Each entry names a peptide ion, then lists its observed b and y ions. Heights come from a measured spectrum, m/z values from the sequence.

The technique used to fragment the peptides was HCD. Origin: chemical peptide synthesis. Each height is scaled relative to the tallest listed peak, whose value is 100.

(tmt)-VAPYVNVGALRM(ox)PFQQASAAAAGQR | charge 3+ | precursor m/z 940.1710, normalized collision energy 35
175.119	29	y1
329.239	95	b1
360.199	9	y3
400.276	100	b2
431.236	7	y4
497.328	4	b3
502.273	5	y5
573.310	11	y6
644.347	9	y7
651.831	2	y13++
660.392	22	b4
685.411	29	b11++
731.379	9	y8
758.929	4	b12++
759.460	20	b5
802.417	15	y9
873.503	24	b6
880.990	2	b14++
923.971	4	y18++
930.475	15	y10
945.019	4	b15++
972.572	13	b7
1009.048	2	b16++
1029.593	7	b8
1044.567	2	b17++
1058.534	9	y11
1080.061	2	y21++
1100.630	13	b9
1123.601	2	b19++
1159.120	4	b20++
1161.592	4	y22++
1194.638	2	b21++
1205.602	11	y12
1210.119	18	y23++
1245.637	13	y24++
1302.655	45	y13
1449.690	2	y14

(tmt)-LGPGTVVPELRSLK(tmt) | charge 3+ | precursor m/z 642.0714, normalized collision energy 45
343.254	80	b1
366.750	5	y4++
376.276	58	y1
400.276	59	b2
423.292	71	y5++
489.360	25	y2
497.328	3	b3
536.340	19	y7++
554.350	33	b4
576.392	66	y3
585.874	9	y8++
635.408	4	y9++
655.398	100	b5
674.911	4	b11++
685.932	4	y10++
714.443	11	y11++
732.493	4	y4
754.466	67	b6
762.969	17	y12++
774.969	2	b13++
791.480	30	y13++
845.577	24	y5
853.534	32	b7
974.620	3	y6
1071.672	70	y7
1079.630	7	b9
1170.741	24	y8
1192.714	1	b10
1269.809	11	y9
1370.857	10	y10
1427.878	18	y11
1524.931	3	y12
1581.953	5	y13

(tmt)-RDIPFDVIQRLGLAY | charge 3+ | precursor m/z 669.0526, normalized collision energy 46
182.081	33	y1
193.639	11	b1++
251.153	92	b2++
253.118	10	y2
307.695	8	b3++
356.221	20	b4++
386.271	8	b1
429.755	10	b5++
487.269	100	b6++
501.298	27	b2
536.308	3	y5
536.803	17	b7++
593.345	7	b8++
614.382	7	b3
692.409	5	y6
735.425	2	b10++
820.468	12	y7
858.503	2	b5
933.552	11	y8
973.530	22	b6
1032.620	10	y9
1072.599	3	b7
1147.647	4	y10
1185.683	1	b8
1294.715	1	y11

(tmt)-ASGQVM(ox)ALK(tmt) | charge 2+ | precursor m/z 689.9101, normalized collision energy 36
301.207	74	b1
376.276	100	y1
388.239	37	b2
445.261	26	b3
489.360	47	y2
560.397	58	y3
573.319	95	b4
672.388	79	b5
707.432	21	y4
806.501	11	y5
819.423	11	b6
890.460	26	b7
991.581	5	y7
1003.544	16	b8
1078.613	16	y8

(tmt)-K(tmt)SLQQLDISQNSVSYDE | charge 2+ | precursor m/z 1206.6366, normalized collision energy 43
148.060	10	y1
263.087	35	y2
587.428	95	b1
674.460	55	b2
692.932	35	b8++
736.448	35	b9++
787.544	45	b3
800.477	10	b10++
915.603	75	b4
1043.661	60	b5
1156.745	20	b6
1271.772	100	b7
1384.856	5	b8

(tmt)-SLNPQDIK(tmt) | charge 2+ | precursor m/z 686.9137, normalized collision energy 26
376.276	17	y1
430.286	17	b2
489.360	100	y2
544.329	67	b3
829.498	50	y5
884.468	83	b6
943.541	17	y6

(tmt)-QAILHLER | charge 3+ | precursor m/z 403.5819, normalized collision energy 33
175.119	35	y1
277.656	39	y4++
304.162	13	y2
334.198	4	y5++
358.229	38	b1
396.750	3	b5++
417.246	51	y3
429.266	100	b2
542.350	63	b3
554.305	50	y4
655.434	27	b4
667.389	22	y5
780.473	2	y6
851.510	3	y7

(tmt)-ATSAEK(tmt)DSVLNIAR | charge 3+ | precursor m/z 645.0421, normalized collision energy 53
175.119	100	y1
246.156	15	y2
301.207	41	b1
402.255	22	b2
473.283	13	y4
489.287	28	b3
523.816	6	b6++
560.324	24	b4
581.329	38	b7++
586.367	5	y5
624.845	13	b8++
674.380	4	b9++
685.436	3	y6
689.367	21	b5
772.468	21	y7
887.495	3	y8

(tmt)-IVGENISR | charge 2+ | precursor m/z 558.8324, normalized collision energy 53
175.119	100	y1
262.151	20	y2
343.254	87	b1
375.235	7	y3
442.323	33	b2
489.278	12	y4
499.344	41	b3
618.321	2	y5
628.387	39	b4
675.342	5	y6
742.430	13	b5
774.410	5	y7

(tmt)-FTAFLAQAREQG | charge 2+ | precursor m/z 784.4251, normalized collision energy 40
204.098	6	y2
333.140	3	y3
377.239	61	b1
478.286	41	b2
489.242	12	y4
549.323	63	b3
560.279	15	y5
618.359	12	b9++
682.880	4	b10++
688.337	10	y6
696.392	100	b4
746.909	2	b11++
759.374	24	y7
809.476	59	b5
872.458	19	y8
880.513	37	b6
1008.572	12	b7
1019.527	20	y9
1079.609	4	b8
1090.564	25	y10
1191.612	39	y11